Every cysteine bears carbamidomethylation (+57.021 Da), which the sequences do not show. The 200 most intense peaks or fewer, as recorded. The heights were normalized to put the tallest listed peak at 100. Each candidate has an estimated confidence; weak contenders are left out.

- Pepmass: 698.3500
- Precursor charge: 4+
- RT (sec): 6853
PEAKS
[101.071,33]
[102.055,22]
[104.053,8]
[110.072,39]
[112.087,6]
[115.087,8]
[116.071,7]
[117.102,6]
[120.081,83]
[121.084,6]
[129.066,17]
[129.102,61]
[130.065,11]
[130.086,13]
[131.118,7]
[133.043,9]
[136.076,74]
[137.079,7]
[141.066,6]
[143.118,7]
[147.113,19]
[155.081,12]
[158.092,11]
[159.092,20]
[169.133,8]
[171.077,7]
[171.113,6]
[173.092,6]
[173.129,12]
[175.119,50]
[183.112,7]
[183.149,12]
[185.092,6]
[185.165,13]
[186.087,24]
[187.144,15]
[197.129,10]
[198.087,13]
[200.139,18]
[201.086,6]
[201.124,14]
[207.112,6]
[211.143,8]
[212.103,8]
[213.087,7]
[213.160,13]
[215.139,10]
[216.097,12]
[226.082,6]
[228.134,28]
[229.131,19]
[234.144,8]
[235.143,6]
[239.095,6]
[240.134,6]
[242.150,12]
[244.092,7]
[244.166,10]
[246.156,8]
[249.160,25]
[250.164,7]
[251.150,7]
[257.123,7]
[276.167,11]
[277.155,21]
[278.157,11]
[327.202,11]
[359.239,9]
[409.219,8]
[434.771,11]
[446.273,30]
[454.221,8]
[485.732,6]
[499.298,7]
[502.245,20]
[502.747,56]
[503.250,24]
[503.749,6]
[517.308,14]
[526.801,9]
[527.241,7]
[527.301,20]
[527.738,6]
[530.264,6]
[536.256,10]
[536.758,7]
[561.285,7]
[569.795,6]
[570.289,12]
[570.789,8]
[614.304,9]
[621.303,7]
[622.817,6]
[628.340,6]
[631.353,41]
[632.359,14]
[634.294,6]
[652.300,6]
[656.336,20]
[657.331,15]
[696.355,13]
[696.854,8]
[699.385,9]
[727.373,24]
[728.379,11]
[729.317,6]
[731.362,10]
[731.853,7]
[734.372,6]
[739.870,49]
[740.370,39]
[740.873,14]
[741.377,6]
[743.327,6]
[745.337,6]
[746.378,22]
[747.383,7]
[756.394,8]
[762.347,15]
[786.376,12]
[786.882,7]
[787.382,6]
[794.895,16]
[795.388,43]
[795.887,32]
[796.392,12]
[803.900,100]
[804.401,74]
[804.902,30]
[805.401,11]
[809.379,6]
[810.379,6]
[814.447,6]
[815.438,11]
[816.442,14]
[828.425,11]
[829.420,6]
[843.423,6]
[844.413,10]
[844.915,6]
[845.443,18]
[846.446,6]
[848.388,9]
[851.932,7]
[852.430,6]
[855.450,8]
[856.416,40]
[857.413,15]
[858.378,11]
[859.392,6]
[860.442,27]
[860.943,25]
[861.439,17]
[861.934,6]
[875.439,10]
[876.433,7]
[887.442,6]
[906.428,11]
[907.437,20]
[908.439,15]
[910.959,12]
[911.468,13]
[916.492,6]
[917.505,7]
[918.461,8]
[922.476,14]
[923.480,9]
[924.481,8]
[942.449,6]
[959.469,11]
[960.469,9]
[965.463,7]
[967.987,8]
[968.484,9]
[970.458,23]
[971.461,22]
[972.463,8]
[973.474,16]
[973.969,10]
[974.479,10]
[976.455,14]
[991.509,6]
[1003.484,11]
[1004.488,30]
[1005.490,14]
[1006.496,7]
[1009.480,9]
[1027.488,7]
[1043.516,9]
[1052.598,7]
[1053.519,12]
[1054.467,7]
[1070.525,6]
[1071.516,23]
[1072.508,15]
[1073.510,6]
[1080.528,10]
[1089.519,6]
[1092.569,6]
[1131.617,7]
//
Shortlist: {"LQREEAENTLQSFRQDVDNASLAR": 0.99}
Modified residues: none
Formula: C115H188N38O43
Calculated monoisotopic mass: 2789.3692 Da
Backbone bonds with an ion: 19 of 23
Protein: Vimentin (VIM, P08670)
Location: 194-217
Protein's organism: Homo sapiens
Precursor neutral mass: 2789.371 Da
Residues whose order the peaks leave open: L1-Q2, R3-E5, Q15-D16
Peak labels: 101.071 imm Q; 102.055 imm E; 112.087 imm R-NH3; 120.081 imm F; 121.084 imm F+i; 158.092 y1-NH3; 173.092 internal-EA-CO; 173.129 internal-SL-CO; 175.119 y1; 183.112 internal-SL-H2O; 186.087 internal-NA; 187.144 internal-TL-CO; 197.129 internal-TL-H2O; 198.087 internal-NT-H2O; 201.086 internal-EA; 201.124 internal-SL; 215.139 internal-TL; 216.097 internal-NT; 226.082 internal-EN-H2O; 229.131 y2-NH3; 242.150 b2; 244.092 internal-EN; 246.156 y2; 359.239 y3; 446.273 y4; 485.732 b8^2; 499.298 y5-H2O; 517.308 y5; 536.256 b9^2; 536.758 b9^2+i; 614.304 y11-NH3^2; 622.817 y11^2; 628.340 a5; 631.353 y6; 632.359 y6+i; 656.336 b5; 696.355 y12^2; 696.854 y12^2+i; 727.373 b6; 728.379 b6+i; 731.362 y13-NH3^2; 739.870 y13^2; 740.370 y13^2+i; 740.873 y13^2+2i; 741.377 y13^2+3i; 746.378 y7; 747.383 y7+i; 794.895 y14-H2O^2; 795.388 y14-NH3^2; 795.887 y14-NH3^2+i; 796.392 y14-NH3^2+2i; 803.900 y14^2; 804.401 y14^2+i; 804.902 y14^2+2i; 805.401 y14^2+3i; 828.425 y8-NH3; 843.423 b14-NH3^2; 845.443 y8; 846.446 y8+i; 851.932 b14^2; 852.430 b14^2+i; 856.416 b7; 857.413 b7+i; 860.442 y15^2; 860.943 y15^2+i; 861.439 y15^2+2i; 861.934 y15^2+3i; 907.437 b15-NH3^2; 910.959 y16^2; 911.468 y16^2+i; 959.469 y17-NH3^2; 967.987 y17^2; 968.484 y17^2+i; 970.458 b8; 971.461 b8+i; 972.463 b8+2i; 973.474 b16^2; 973.969 b16^2+i; 974.479 b16^2+2i; 1043.516 a9; 1070.525 y10-H2O; 1071.516 b9; 1080.528 b18^2

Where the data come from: Species of origin: Homo sapiens. Recorded for this sample: material: peripheral blood mononuclear cells; treatment: untreated control; extract: nuclear proteins; method: Q Exactive LC-MS/MS. The method of fragmentation was HCD.